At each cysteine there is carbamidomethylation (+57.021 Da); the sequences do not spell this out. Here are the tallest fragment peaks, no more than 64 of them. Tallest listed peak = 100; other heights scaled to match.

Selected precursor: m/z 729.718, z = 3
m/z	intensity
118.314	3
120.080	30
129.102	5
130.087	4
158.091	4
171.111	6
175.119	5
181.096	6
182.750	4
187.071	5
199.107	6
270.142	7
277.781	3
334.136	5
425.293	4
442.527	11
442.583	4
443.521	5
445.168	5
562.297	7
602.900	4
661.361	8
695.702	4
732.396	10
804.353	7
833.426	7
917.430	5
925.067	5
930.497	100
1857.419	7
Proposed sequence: EAFDAAQALLAGVPTAVQSATR
Match confidence: 0.90
PTMs: none
Bond coverage: 7 of 21
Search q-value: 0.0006
Order not fixed by the main ion series: E1-A8, L10-V13, P14-T15, Q18-T21
Peak assignments:
- 120.080: Imm-F
- 158.091: y1-NH3
- 171.111: int(AV)
- 175.119: y1
- 181.096: int(PT-H2O)
- 187.071: int(DA)
- 199.107: int(PT)
- 270.142: int(PTA)
- 445.168: b4-H2O
- 562.297: y5
- 661.361: y6
- 732.396: y7
- 804.353: b8
- 917.430: b9
- 930.497: y9

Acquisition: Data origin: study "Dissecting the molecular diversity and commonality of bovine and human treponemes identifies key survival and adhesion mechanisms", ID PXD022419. Protein cleavage by trypsin. Tandem mass spectra were obtained on Q Exactive.